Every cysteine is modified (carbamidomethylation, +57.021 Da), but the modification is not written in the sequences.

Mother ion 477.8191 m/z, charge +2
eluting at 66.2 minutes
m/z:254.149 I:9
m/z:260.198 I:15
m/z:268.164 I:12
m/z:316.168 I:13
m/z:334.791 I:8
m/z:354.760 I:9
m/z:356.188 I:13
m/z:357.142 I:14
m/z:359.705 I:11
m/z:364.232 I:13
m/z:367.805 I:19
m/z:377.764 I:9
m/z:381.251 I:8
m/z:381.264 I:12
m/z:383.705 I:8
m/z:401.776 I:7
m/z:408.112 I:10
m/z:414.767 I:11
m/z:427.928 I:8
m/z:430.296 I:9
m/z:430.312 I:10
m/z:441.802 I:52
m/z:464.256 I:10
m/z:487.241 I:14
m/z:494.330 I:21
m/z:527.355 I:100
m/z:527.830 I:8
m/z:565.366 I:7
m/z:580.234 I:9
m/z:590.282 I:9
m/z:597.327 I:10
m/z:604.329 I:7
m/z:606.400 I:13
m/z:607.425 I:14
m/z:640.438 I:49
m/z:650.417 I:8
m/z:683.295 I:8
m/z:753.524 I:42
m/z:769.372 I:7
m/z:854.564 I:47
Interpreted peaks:
ion	m/z
y2	260.20
IPG internal	268.16
IPGL internal	381.25
y4	430.30
y5	527.36
y6	640.44
Leading candidate: VKSIPGLLK
Reliability: highly likely
Calculated monoisotopic mass: 953.6274 Da; Matched intensity: 29%; Backbone bonds with an ion: 4 of 8; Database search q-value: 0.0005; Protein's organism: Bos taurus; Neutral mass: 953.624 Da

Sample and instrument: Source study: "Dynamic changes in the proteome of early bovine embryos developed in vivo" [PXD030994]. This sample is of Bos taurus origin. The proteins underwent trypsin digestion. Analysis was carried out on timsTOF Pro.